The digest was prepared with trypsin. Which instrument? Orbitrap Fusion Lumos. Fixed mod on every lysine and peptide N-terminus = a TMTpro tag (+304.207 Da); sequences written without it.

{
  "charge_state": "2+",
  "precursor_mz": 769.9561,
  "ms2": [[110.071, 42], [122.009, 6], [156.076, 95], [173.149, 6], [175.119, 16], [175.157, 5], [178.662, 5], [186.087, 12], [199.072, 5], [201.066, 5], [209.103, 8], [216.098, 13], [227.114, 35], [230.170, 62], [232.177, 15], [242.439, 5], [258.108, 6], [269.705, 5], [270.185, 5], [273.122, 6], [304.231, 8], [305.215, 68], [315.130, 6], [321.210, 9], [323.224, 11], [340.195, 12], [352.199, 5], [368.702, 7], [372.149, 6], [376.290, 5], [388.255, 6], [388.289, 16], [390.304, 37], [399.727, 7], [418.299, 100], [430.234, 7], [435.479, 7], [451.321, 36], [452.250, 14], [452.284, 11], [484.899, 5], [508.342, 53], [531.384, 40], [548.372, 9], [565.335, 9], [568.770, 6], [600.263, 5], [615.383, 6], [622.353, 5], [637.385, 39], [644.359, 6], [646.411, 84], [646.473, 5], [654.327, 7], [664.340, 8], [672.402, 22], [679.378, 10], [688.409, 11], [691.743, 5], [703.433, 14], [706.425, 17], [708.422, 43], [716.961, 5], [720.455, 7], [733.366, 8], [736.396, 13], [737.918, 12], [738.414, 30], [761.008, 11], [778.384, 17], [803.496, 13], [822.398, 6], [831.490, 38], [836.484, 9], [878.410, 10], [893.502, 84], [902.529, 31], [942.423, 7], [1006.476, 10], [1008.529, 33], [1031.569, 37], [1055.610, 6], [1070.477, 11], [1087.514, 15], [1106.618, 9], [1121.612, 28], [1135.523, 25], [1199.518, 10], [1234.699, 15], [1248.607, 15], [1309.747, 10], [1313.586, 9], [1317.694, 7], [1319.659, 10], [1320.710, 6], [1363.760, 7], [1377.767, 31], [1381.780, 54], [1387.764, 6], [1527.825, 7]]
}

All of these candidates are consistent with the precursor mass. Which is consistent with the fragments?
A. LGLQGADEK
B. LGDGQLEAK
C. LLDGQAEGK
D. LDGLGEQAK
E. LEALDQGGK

Option: C; peptide: LLDGQAEGK.

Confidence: secure
Peaks accounted for:
* 258.11 = internal AEG
* 305.22 = tag ion
* 372.15 = internal DGQA
* 390.30 = a1
* 418.30 = b1
* 451.32 = y1
* 508.34 = y2
* 531.38 = b2
* 637.39 = y3
* 646.41 = b3
* 703.43 = b4
* 708.42 = y4
* 803.50 = a5
* 831.49 = b5
* 836.48 = y5
* 893.50 = y6
* 902.53 = b6
* 1008.53 = y7
* 1031.57 = b7
* 1121.61 = y8